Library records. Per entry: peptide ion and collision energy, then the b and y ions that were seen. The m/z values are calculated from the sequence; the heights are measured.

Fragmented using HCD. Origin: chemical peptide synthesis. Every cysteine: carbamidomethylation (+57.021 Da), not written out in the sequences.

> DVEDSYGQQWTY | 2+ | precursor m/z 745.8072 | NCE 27
[
182.081 = 999 [y1]
215.103 = 759 [b2]
283.129 = 950 [y2]
344.145 = 190 [b3]
459.172 = 153 [b4]
469.208 = 105 [y3]
546.204 = 132 [b5]
597.267 = 245 [y4]
709.268 = 146 [b6]
945.410 = 107 [y7]
1022.406 = 371 [b9]
1208.485 = 176 [b10]
]

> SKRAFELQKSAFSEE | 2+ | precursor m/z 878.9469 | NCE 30
[
148.060 = 84 [y1]
277.103 = 94 [y2]
364.135 = 218 [y3]
372.235 = 118 [b3]
399.187 = 108 [y7²⁺]
443.272 = 57 [b4]
480.767 = 43 [b8²⁺]
511.203 = 176 [y4]
544.814 = 140 [b9²⁺]
582.241 = 81 [y5]
588.330 = 248 [b10²⁺]
590.341 = 113 [b5]
623.849 = 424 [b11²⁺]
669.273 = 97 [y6]
697.383 = 999 [b12²⁺]
719.383 = 410 [b6]
740.899 = 591 [b13²⁺]
771.383 = 77 [y13²⁺]
797.368 = 373 [y7]
805.420 = 864 [b14²⁺]
832.468 = 263 [b7]
925.426 = 61 [y8]
960.526 = 717 [b8]
1038.510 = 93 [y9]
1088.621 = 659 [b9]
1175.653 = 188 [b10]
1246.690 = 258 [b11]
1393.759 = 87 [b12]
]

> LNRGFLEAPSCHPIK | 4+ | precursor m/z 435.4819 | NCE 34
[
147.113 = 557 [y1]
228.134 = 35 [b2]
260.197 = 79 [y2]
280.146 = 73 [y7³⁺]
327.673 = 25 [y5²⁺]
357.250 = 507 [y3]
371.189 = 141 [y6²⁺]
384.235 = 81 [b3]
419.716 = 999 [y7²⁺]
441.257 = 118 [b4]
455.234 = 84 [y8²⁺]
494.309 = 92 [y4]
588.325 = 851 [b5]
654.339 = 179 [y5]
701.409 = 186 [b6]
741.371 = 558 [y6]
830.452 = 216 [b7]
838.424 = 392 [y7]
909.461 = 63 [y8]
]

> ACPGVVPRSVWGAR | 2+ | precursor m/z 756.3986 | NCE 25
[
175.119 = 719 [y1]
232.075 = 300 [b2]
386.149 = 165 [b4]
464.759 = 153 [y8²⁺]
485.218 = 177 [b5]
584.286 = 186 [b6]
640.865 = 999 [y12²⁺]
1337.678 = 297 [b13]
]

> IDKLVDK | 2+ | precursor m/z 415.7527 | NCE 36
[
147.113 = 999 [y1]
229.118 = 763 [b2]
602.387 = 838 [y5]
717.414 = 39 [y6]
]

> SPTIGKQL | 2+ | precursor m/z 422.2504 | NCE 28
[
132.102 = 210 [y1]
185.092 = 645 [b2]
260.160 = 259 [y2]
279.684 = 77 [y5²⁺]
286.140 = 232 [b3]
356.703 = 117 [b7²⁺]
378.734 = 829 [y7²⁺]
388.255 = 104 [y3]
399.224 = 71 [b4]
445.277 = 999 [y4]
456.245 = 41 [b5]
558.361 = 583 [y5]
584.340 = 124 [b6]
659.409 = 802 [y6]
712.399 = 168 [b7]
]

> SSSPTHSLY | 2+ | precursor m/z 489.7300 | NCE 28
[
175.071 = 546 [b2]
182.081 = 999 [y1]
262.103 = 36 [b3]
295.165 = 62 [y2]
342.651 = 22 [b7²⁺]
359.182 = 393 [y6²⁺]
382.197 = 18 [y3]
399.193 = 18 [b8²⁺]
402.698 = 397 [y7²⁺]
446.214 = 34 [y8²⁺]
519.256 = 174 [y4]
597.263 = 49 [b6]
620.304 = 115 [y5]
684.295 = 111 [b7]
717.357 = 950 [y6]
797.379 = 285 [b8]
804.389 = 828 [y7]
891.421 = 96 [y8]
]

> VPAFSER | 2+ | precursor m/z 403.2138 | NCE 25
[
175.119 = 27 [y1]
197.128 = 47 [b2]
268.166 = 10 [b3]
353.680 = 999 [y6²⁺]
391.194 = 25 [y3]
538.262 = 109 [y4]
609.299 = 199 [y5]
706.352 = 147 [y6]
]

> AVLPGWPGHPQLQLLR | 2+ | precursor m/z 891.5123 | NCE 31
[
171.113 = 190 [b2]
175.119 = 66 [y1]
284.197 = 47 [b3]
288.203 = 12 [y2]
401.287 = 22 [y3]
438.271 = 41 [b5]
502.804 = 43 [y8²⁺]
529.346 = 20 [y4]
579.841 = 479 [y10²⁺]
624.350 = 93 [b6]
642.430 = 15 [y5]
672.880 = 127 [y11²⁺]
701.391 = 41 [y12²⁺]
749.917 = 970 [y13²⁺]
806.460 = 179 [y14²⁺]
867.541 = 629 [y7]
915.484 = 48 [b9]
1004.600 = 59 [y8]
1061.621 = 86 [y9]
1158.674 = 999 [y10]
1344.754 = 19 [y11]
1401.775 = 45 [y12]
1498.828 = 198 [y13]
]